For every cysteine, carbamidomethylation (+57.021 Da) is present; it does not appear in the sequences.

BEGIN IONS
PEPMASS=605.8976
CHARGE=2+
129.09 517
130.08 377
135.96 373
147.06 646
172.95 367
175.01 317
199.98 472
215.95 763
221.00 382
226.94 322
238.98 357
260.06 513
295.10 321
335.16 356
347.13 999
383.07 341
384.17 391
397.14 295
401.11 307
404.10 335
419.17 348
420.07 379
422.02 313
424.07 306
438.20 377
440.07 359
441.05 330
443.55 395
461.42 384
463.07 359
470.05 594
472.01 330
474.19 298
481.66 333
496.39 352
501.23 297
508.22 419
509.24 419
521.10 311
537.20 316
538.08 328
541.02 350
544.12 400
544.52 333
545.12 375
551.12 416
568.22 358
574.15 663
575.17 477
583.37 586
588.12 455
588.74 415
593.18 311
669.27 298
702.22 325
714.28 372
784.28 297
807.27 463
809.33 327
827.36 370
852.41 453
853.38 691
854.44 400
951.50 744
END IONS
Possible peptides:
1) GGVGILAGVKVLK - 45%
2) none of these - 55%
Measured neutral mass: 1209.781 Da
Fragment ions: b11 = 951.50 | y1 = 147.06 | y2 = 260.06 | b10 = 852.41 | b5 = 384.17 | y7 = 714.28 | y8 = 827.36 | b7 = 568.22

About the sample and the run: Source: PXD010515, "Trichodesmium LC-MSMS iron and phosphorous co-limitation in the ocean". Sample species: Trichodesmium erythraeum IMS101. The sample: strain: IMS101. Digest: trypsin. Measurements were performed with Orbitrap Fusion as the instrument. Fragment masses are of low resolution, good to about 0.5 m/z.